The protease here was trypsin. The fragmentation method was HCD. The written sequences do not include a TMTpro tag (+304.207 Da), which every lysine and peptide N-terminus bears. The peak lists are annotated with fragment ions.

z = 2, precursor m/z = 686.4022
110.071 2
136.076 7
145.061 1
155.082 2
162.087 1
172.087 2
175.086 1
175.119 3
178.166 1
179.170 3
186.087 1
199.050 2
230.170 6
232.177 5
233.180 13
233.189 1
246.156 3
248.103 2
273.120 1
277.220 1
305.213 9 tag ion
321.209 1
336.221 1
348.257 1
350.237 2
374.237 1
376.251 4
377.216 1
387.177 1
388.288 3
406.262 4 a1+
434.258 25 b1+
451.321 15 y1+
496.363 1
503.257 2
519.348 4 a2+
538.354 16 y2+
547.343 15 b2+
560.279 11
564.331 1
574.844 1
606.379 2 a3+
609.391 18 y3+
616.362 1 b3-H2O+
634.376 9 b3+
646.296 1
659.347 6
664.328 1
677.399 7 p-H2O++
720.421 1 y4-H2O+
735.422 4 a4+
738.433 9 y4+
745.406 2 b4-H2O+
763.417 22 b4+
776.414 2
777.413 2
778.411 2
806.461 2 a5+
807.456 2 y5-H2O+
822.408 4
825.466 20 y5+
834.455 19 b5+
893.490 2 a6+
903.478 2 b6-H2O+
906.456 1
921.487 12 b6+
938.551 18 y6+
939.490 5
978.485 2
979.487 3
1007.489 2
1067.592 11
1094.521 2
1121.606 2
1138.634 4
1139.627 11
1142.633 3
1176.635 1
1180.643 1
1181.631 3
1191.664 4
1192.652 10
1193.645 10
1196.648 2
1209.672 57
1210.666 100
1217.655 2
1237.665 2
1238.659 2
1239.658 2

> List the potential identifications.
ELSEASK, probability 99%

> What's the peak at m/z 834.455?
Ion: b5+. m/z: 834.455. Corresponds to the first 5 residues (ELSEA), charge 1+.